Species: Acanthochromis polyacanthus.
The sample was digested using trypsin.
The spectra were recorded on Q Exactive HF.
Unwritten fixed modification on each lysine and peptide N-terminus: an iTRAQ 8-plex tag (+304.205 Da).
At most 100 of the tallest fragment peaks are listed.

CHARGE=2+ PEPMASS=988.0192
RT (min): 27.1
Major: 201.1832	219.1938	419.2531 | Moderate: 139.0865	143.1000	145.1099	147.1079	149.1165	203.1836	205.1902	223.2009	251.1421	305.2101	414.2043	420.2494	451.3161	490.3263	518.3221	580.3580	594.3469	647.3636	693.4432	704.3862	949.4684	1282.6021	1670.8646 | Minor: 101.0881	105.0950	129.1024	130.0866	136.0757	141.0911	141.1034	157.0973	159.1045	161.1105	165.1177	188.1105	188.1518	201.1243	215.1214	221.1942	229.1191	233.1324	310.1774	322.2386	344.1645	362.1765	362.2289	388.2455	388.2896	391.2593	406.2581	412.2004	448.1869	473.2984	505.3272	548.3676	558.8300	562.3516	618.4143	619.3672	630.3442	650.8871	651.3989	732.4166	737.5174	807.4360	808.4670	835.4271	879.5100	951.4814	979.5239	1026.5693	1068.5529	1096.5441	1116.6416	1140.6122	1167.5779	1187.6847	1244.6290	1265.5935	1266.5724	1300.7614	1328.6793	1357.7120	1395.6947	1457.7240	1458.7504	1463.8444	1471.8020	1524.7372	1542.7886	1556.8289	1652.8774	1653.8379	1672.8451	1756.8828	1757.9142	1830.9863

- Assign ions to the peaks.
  {"y1": 451.3161, "y2": 580.3580, "y3": 693.4432, "y4": 808.4670, "y5": 879.5100, "y6": 1026.5693, "y7": 1140.6122, "y9": 1328.6793, "y10": 1457.7240, "b1": 419.2531, "b2": 518.3221, "b3": 647.3636, "b4": 704.3862, "b5": 835.4271, "b6": 949.4684, "b7": 1096.5441, "b8": 1167.5779, "b9": 1282.6021, "b10": 1395.6947, "b11": 1524.7372, "y2-H2O": 562.3516, "b3-NH3": 630.3442, "a1": 391.2593, "a2": 490.3263, "a3": 619.3672, "a5": 807.4360, "whole tag": 305.2101}

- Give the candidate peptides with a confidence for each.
  NVEGMNFADIEK
How sure: secure, 99%